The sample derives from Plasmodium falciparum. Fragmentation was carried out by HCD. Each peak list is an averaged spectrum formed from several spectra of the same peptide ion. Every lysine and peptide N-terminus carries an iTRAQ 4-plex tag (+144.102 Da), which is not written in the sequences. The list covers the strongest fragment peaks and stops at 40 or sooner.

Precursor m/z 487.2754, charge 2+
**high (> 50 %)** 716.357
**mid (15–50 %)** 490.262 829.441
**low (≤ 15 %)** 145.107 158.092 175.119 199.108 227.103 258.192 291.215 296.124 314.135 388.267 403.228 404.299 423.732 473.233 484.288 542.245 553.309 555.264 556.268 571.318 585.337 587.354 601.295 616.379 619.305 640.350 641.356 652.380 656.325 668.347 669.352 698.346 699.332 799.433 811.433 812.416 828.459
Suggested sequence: IPESVER 0.99
PTMs: only the fixed ones | Formula: C39[13C]3H72N11[15N]O14 | Monoisotopic mass: 972.5362 Da | Bonds covered: 5 of 6
Labelled peaks: y1 (175.119) | y3 (403.228) | y4 (490.262) | y5 (619.305) | y6 (716.357) | b1 (258.192) | b3 (484.288) | b4 (571.318) | b6 (799.433) | y1-NH3 (158.092) | y4-NH3 (473.233) | y5-H2O (601.295) | y6-H2O (698.346) | y6-NH3 (699.332) | b4-H2O (553.309) | b5-H2O (652.380) | int. PE-CO (199.108) | int. PE (227.103) | int. PES-H2O (296.124) | int. PES (314.135) | int. PESVE (542.245) | intact tag (145.107)